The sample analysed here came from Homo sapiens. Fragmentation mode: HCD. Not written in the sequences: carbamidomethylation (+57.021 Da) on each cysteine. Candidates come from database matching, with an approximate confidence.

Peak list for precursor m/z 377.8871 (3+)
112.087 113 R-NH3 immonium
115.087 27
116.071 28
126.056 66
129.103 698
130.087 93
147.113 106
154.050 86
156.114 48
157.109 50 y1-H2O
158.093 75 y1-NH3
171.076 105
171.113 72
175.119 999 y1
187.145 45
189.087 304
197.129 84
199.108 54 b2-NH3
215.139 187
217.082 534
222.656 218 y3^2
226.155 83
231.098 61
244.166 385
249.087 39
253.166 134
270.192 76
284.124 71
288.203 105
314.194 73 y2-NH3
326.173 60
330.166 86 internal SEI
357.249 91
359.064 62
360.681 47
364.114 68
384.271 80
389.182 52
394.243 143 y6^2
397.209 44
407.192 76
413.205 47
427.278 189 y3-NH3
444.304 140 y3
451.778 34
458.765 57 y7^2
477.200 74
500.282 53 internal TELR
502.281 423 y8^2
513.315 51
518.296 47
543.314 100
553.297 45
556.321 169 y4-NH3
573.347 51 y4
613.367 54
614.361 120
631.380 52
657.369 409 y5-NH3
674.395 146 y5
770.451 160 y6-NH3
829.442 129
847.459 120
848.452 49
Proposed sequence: KSEITELRR
Certainty: firm
Modified residues: none
Formula: C47H86N16O16
Calculated monoisotopic mass: 1130.6408 Da
From protein: Keratin, type I cytoskeletal 10 (KRT10, P13645)
Position in protein: 362-370
Neutral mass: 1130.639 Da